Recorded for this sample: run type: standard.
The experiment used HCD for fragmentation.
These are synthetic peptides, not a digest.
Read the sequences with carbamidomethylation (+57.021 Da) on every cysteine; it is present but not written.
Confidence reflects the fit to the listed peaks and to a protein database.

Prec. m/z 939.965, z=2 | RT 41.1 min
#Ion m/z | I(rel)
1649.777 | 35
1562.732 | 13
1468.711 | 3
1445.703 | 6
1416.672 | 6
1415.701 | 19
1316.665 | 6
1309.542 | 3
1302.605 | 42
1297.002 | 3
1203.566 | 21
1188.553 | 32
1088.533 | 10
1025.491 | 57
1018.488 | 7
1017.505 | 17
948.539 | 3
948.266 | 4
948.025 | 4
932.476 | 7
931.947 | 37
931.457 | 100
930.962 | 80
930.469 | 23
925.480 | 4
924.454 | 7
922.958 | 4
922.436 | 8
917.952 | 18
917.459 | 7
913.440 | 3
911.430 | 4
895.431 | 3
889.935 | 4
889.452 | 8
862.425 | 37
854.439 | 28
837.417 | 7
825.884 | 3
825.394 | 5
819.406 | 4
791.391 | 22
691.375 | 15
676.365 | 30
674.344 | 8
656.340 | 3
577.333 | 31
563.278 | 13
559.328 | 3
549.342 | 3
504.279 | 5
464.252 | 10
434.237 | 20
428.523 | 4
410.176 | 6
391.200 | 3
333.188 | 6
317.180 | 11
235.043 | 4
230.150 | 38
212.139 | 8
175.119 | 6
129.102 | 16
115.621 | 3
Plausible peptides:
1. TKSFLNYYADLETSAR (99%)
Mods: none; Theoretical neutral mass: 1877.9159 Da; Backbone bonds with an ion: 14 of 15; Stretches of unproven order: S14-A15
Marked peaks:
- 175.119: y_1
- 333.188: y_3
- 434.237: y_4
- 563.278: y_5
- 676.365: y_6
- 791.391: y_7
- 862.425: y_8
- 1025.491: y_9
- 1188.553: y_10
- 1302.605: y_11
- 1415.701: y_12
- 1562.732: y_13
- 1649.777: y_14
- 825.394: y_14++
- 889.452: y_15++
- 230.150: b_2
- 317.180: b_3
- 464.252: b_4
- 577.333: b_5
- 691.375: b_6
- 854.439: b_7
- 1017.505: b_8
- 1088.533: b_9
- 1203.566: b_10
- 1316.665: b_11
- 1445.703: b_12
- 212.139: b_2-H2O
- 559.328: b_5-H2O
- 674.344: b_6-NH3
- 837.417: b_7-NH3
- 549.342: a_5
- 930.962: precursor-H2O++
- 931.457: precursor-NH3++
- 391.200: int(LNY)